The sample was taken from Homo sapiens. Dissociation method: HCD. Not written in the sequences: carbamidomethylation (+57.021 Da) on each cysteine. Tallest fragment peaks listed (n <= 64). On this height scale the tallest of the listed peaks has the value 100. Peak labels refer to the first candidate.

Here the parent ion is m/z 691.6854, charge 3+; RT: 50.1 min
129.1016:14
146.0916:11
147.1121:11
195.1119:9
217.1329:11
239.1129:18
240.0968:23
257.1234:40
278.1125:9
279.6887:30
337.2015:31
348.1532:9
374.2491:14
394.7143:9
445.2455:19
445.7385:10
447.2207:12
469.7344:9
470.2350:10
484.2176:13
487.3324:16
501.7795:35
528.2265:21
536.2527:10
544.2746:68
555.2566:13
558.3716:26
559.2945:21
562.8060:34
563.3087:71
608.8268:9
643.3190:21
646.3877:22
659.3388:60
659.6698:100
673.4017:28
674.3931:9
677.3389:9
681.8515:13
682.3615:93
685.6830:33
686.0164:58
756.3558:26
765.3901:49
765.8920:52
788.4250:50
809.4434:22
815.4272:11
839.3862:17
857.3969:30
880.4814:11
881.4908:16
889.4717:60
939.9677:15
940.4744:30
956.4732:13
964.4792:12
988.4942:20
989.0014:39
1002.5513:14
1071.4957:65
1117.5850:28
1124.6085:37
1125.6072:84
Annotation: {"y1-H2O": 129.1016, "y1": 147.1121, "b2": 195.1119, "y5++": 279.6887, "y6++": 337.2015, "PSY internal": 348.1532, "y3": 374.2491, "y7++": 394.7143, "PSYV internal": 447.2207, "y4": 487.3324, "y9++": 501.7795, "PDTVD internal": 528.2265, "b5": 544.2746, "y5": 558.3716, "y10++": 559.2945, "y11++": 608.8268, "y18+++": 659.3388, "y18+++ M+1": 659.6698, "y6": 673.4017, "parent-H2O+++": 685.6830, "parent-NH3+++": 686.0164, "b7": 756.3558, "y14++": 765.3901, "y14++ M+1": 765.8920, "y7": 788.4250, "b8-H2O": 839.3862, "b8": 857.3969, "y8": 889.4717, "y17++": 939.9677, "y17++ M+1": 940.4744, "b9": 956.4732, "y18++": 988.4942, "y18++ M+1": 989.0014, "y9": 1002.5513, "b10": 1071.4957, "y10": 1117.5850}
Candidates, best first:
1) PPSYVPDTVDLTDDALARK - very strong
PTMs: none; Chemical formula: C91H145N23O32; Monoisotopic mass: 2072.0426 Da; Bond coverage: 14 of 18; Source protein: 4'-phosphopantetheine phosphatase (PANK4, Q9NVE7); Protein's organism: Homo sapiens; Observed mass: 2072.034 Da
Apparently also in the isolation window: QQPFAYGTLTVR/2 at m/z 690.86, with b2 257.1234, y6 646.3877, y7 809.4434, y8 880.4814, y10 1124.6085